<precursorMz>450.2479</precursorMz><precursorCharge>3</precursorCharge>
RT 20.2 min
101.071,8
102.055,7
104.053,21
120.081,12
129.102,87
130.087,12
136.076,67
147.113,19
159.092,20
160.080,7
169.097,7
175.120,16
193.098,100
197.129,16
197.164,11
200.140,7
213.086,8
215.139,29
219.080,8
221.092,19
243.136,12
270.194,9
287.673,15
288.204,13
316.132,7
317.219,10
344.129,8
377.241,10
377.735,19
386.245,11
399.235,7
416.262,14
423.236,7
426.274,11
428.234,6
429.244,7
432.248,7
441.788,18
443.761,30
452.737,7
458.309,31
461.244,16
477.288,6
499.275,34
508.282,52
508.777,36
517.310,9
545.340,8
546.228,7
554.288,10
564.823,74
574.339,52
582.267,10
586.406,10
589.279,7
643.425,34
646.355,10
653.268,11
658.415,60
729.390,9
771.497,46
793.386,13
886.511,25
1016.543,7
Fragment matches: {"175.12": "y1 +R", "288.20": "y2 +I", "458.31": "y4 +GI", "586.41": "y5 +K", "643.43": "y6 +G", "386.25": "y7^2+ +Q", "886.51": "y8 +D", "443.76": "y8^2+", "508.28": "y9^2+ +E", "564.82": "y10^2+ +L", "646.36": "y11^2+ +Y", "221.09": "b2 +GY", "270.19": "y2-H2O", "377.74": "y7-NH3^2+", "499.28": "y9-H2O^2+", "193.10": "a2", "215.14": "internal LE-CO", "243.14": "internal LE", "101.07": "immonium Q", "102.06": "immonium E", "136.08": "immonium Y"}
Likeliest peptide: GYLEDQGKGIIR
Confidence: 0.99
Other possibilities: none
PTMs: none | Chemical formula: C59H97N17O19 | Theoretical neutral mass: 1347.7147 Da | Mass error: +5.3 ppm | Matched intensity: 47% | Organism: Methanococcus maripaludis | Measured neutral mass: 1347.722 Da

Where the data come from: Organisms in this study: Nitratidesulfovibrio vulgaris str. Hildenborough and Methanococcus maripaludis S2. Experimental condition: treatment: monoculture; material: whole cells; medium: CCMA medium, anaerobic, 37 °C; time: stationary phase. Proteins were digested with trypsin. Fragment spectra were generated by HCD and measured on Orbitrap Exploris 480.